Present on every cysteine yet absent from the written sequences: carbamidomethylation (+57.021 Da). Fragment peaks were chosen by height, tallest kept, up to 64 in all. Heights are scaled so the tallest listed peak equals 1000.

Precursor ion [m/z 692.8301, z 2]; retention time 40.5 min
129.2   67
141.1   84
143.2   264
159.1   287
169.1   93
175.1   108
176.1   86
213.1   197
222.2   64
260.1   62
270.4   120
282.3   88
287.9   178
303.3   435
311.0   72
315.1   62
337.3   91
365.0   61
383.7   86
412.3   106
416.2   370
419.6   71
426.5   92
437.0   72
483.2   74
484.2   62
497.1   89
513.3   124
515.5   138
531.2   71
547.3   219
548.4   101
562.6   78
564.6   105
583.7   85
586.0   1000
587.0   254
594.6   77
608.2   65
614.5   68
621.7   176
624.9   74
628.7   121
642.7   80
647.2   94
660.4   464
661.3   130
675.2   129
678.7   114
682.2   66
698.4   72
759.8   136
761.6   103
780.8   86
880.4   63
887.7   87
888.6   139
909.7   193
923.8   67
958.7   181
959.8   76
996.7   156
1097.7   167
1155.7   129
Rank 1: TGETSACYVQIR
P(correct): 99%
Elemental formula: C57H93N17O21S | Theoretical neutral mass: 1383.6453 Da | Explained intensity: 31% | Cleavages seen: 9 of 11 | Neutral mass: 1383.646 Da | Stretches of unproven order: E3-T4, Q10-I11
Identified fragments: b2-H2O (141.1), b2 (159.1), y1 (175.1), a3 (260.1), y2-H2O or b3-H2O (270.4), y3 (416.2), y4 (515.5), b6 (547.3), b6 iso1 (548.4), y11²⁺ (642.7), y5-H2O (660.4), y5-H2O iso1 (661.3), y5 (678.7), y7 (909.7), y8 (996.7), y9 or b10 (1097.7)

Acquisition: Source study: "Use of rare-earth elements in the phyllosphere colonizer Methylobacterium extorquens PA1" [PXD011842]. The origin of the sample is Methylorubrum extorquens PA1. Conditions of this sample: strain: PA1; material: bacterial cells. Proteins were cut into peptides with trypsin. Spectra from Orbitrap Fusion, fragmentation method HCD. The fragment scans are low resolution (about ±0.5 m/z).